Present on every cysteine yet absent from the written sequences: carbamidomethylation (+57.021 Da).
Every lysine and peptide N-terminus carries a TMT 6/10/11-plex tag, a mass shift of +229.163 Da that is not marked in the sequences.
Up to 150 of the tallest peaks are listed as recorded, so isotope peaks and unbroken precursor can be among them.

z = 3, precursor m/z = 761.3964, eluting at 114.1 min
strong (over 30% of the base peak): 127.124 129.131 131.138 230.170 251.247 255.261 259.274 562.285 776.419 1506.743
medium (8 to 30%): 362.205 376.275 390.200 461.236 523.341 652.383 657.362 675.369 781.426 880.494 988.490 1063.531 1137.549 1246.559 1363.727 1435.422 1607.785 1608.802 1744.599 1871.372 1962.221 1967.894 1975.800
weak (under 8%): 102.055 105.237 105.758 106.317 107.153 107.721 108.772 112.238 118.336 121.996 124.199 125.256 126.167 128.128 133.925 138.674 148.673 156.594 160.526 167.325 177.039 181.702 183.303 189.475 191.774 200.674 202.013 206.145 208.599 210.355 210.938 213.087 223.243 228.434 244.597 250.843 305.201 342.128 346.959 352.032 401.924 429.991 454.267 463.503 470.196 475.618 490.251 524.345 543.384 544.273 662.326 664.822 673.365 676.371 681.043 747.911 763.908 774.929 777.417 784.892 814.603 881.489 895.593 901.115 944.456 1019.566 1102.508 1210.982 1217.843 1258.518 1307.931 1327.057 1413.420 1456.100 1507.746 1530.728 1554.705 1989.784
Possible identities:
- CATITPDEERVEEFK - high, 99%
Chemical formula: C93[13C]8H162N22[15N]2O33S
Calculated mass: 2281.1666 Da
Precursor mass error: +0.3 ppm
Share of listed intensity explained: 48%
Bond coverage: 12 of 14
Residues the ladder does not order: P6-D7
Explained peaks: 102.055 = immonium E, 127.124 = reporter, 128.128 = reporter, 129.131 = reporter, 131.138 = reporter, 230.170 = tag ion, 342.128 = internal PDE, 362.205 = a_1, 376.275 = y_1, 390.200 = b_1, 461.236 = b_2, 523.341 = y_2, 524.345 = y_2 M+1, 544.273 = b_3-H2O, 562.285 = b_3, 652.383 = y_3, 657.362 = b_4-H2O, 675.369 = b_4, 676.371 = b_4 M+1, 776.419 = b_5, 777.417 = b_5 M+1, 781.426 = y_4, 880.494 = y_5, 988.490 = b_7, 1019.566 = y_6-NH3, 1246.559 = b_9, 1506.743 = y_10, 1507.746 = y_10 M+1, 1607.785 = y_11, 1608.802 = y_11 M+1

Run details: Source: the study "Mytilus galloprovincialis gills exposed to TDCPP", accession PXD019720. Origin (species): Mytilus galloprovincialis. Mediterranean mussels were exposed for 7 and 28 days to seawater (control), an acetone solvent control, or 10 µg/L of the flame retardant TDCPP, and their gill proteomes were compared. Gill protein pools from the six treatments were labelled with TMT 6-plex, with one pool per treatment in each of three multiplexed experiments. Each experiment was split into eight high-pH reversed-phase fractions. Proteins were proteolysed with trypsin. Mass spectrometer: LTQ Orbitrap Elite.